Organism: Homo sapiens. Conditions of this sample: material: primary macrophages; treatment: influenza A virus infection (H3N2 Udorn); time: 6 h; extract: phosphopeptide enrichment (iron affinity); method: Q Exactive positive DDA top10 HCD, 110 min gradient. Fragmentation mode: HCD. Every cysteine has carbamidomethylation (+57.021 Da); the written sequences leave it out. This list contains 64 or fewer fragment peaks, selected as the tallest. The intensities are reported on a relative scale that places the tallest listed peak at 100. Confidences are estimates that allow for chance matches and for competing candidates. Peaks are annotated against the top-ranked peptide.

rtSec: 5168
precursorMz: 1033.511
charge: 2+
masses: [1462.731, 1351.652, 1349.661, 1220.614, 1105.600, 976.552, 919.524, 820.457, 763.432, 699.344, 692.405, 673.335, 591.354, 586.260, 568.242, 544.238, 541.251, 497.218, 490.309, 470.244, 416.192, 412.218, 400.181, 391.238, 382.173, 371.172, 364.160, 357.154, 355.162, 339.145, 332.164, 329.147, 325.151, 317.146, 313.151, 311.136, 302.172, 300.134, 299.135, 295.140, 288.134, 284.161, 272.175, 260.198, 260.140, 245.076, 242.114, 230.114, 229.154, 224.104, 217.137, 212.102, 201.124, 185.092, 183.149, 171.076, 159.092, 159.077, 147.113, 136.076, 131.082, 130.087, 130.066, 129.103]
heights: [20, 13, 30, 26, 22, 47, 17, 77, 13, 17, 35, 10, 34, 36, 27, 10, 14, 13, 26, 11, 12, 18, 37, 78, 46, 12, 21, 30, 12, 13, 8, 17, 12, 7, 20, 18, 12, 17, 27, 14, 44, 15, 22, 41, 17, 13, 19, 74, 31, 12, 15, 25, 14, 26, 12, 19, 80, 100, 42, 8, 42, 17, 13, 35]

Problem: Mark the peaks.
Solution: y(1) (147.113), y(2) (260.198), y(3) (391.238), y(4) (490.309), y(5) (591.354), y(6) (692.405), y(7) (763.432), y(8) (820.457), y(9) (919.524), y(10) (976.552), y(11) (1105.600), y(12) (1220.614), y(13) (1349.661), y(14) (1462.731), b(2) (159.077), b(3) (230.114), b(4) (317.146), y(1)-H2O (129.103), y(1)-NH3 (130.087), b(3)-H2O (212.102), b(4)-H2O (299.135), b(5)-H2O (400.181), b(6)-H2O (586.260), b(7)-H2O (699.344), a(2) (131.082), int TV (201.124), int ED (245.076), int TW-CO (260.140), int TTV-H2O (284.161), int TW (288.134), int TTV (302.172), int TVM (332.164), int WLED (544.238), Imm-W (159.092)

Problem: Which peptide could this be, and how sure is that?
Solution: SAASTWLEDEGVGATTVMLK
Estimated confidence: 0.99

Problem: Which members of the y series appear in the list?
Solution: y1, y2, y3, y4, y5, y6, y7, y8, y9, y10, y11, y12, y13 and y14.

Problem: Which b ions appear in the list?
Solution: b2, b3 and b4.

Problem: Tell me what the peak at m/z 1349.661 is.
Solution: Ion y(13) is the peak at m/z 1349.661: the last 13 residues (EDEGVGATTVMLK), charge 1+.

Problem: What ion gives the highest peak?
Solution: Assignment for m/z 159.077: b(2), i.e. the first 2 residues (SA), charge 1+.